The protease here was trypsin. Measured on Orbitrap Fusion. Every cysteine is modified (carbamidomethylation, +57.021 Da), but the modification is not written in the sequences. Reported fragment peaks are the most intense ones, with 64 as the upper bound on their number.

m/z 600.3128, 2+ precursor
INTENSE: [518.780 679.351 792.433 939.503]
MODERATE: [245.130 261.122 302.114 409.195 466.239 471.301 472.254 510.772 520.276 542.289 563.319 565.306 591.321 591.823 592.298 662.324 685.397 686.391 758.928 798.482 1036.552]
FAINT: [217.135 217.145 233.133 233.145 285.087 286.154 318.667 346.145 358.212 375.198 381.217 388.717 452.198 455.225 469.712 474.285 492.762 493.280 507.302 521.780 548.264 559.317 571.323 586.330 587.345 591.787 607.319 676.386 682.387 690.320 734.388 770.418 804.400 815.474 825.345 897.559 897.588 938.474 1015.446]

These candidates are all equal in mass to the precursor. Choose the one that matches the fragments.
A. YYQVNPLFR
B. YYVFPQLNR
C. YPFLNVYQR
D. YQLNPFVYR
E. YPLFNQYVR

C, that is, YPFLNVYQR. Looking at matched b and y ions, we get 2 for A, 2 for B, 9 for C, 2 for D and 6 for E.

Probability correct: 0.99
Peak annotations:
  518.78 y8++
  939.50 y7
  679.35 y5
  792.43 y6
  565.31 y4
  1036.55 y8
  466.24 y3
  662.32 y5-NH3
  472.25 internal PFLN
  261.12 b2
  358.21 internal PFL
  286.15 y2-NH3
  734.39 b6
  571.32 internal PFLNV
  375.20 internal FLN